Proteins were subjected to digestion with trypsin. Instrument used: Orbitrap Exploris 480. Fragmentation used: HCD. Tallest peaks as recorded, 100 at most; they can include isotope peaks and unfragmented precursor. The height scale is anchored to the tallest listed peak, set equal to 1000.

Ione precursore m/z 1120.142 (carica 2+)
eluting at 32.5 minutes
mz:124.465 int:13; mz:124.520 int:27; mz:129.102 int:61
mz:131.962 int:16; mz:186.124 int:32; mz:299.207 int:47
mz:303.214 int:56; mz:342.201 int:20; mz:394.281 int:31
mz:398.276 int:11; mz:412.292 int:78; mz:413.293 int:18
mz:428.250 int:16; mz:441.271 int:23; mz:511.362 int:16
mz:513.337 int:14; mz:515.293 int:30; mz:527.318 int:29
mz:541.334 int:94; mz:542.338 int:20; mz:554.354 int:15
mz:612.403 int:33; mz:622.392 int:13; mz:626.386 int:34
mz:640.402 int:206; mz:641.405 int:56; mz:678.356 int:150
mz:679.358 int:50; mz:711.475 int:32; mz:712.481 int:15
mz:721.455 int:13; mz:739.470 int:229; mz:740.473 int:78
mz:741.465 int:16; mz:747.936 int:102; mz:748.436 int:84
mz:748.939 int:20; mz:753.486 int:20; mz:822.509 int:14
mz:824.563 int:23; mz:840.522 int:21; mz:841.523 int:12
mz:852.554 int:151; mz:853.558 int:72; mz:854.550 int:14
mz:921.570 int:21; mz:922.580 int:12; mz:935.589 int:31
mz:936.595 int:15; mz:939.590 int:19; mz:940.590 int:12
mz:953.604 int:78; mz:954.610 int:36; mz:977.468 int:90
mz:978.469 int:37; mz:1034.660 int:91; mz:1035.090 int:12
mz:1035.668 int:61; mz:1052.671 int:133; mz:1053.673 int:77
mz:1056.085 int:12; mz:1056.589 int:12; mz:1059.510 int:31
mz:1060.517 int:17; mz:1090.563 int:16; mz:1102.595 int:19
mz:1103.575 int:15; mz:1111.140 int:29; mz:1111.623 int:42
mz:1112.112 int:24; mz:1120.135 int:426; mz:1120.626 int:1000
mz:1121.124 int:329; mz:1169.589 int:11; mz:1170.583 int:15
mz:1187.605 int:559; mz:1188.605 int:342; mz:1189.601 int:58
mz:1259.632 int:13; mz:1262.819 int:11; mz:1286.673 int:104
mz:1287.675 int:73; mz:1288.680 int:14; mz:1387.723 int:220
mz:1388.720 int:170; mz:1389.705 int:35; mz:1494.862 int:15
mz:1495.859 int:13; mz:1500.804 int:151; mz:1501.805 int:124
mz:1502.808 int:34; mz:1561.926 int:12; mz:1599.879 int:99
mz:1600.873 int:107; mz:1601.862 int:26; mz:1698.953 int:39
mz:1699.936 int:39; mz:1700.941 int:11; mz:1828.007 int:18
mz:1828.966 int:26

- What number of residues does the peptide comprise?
  20 residues long.

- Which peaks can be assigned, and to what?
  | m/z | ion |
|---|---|
| 1187.605 | y10 |
| 1120.135 | precursor 2+ |
| 1188.605 | y10 M+1 |
| 739.470 | b7 |
| 1387.723 | y12 |
| 640.402 | b6 |
| 1388.720 | y12 M+1 |
| 1500.804 | y13 |
| 852.554 | b8 |
| 678.356 | y5 |
| 1052.671 | b10 |
| 1501.805 | y13 M+1 |
| 1600.873 | y14 M+1 |
| 1286.673 | y11 |
| 1599.879 | y14 |
| 541.334 | b5 |
| 1034.660 | b10-H2O |
| 977.468 | y8 |
| 412.292 | b4 |
| 740.473 | b7 M+1 |
| 953.604 | b9 |
| 1053.673 | b10 M+1 |
| 1287.675 | y11 M+1 |
| 853.558 | b8 M+1 |
| 1035.668 | b10-H2O M+1 |
| 129.102 | y1-H2O |
| 1189.601 | y10 M+2 |
| 641.405 | b6 M+1 |
| 303.214 | y2 |
| 679.358 | y5 M+1 |
| 299.207 | b3 |
| 1111.623 | precursor-NH3 2+ |
| 1698.953 | y15 |
| 978.469 | y8 M+1 |
| 954.610 | b9 M+1 |
| 1502.808 | y13 M+2 |
| 612.403 | a6 |
| 711.475 | a7 |
| 186.124 | int(GK) |
| 935.589 | b9-H2O |
| 394.281 | b4-H2O |
| 515.293 | y4 |
| 1111.140 | precursor-H2O 2+ |
| 824.563 | a8 |
| 441.271 | int(LEVV) |
| 542.338 | b5 M+1 |
| 342.201 | int(LEV) |
| 413.293 | b4 M+1 |
| 428.250 | int(GKLE) |
| 1170.583 | y10-NH3 |
| 936.595 | b9-H2O M+1 |
| 712.481 | a7 M+1 |
| 1288.680 | y11 M+2 |
| 513.337 | a5 |
| 721.455 | b7-H2O |
| 622.392 | b6-H2O |
| 1561.926 | b15 |
| 1035.090 | y18 2+ |
| 1169.589 | y10-H2O |

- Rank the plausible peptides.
  * IGKLEVVITVPLPSDYPDRK - 99%

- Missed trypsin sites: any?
  It contains 2, located after K3 and R19.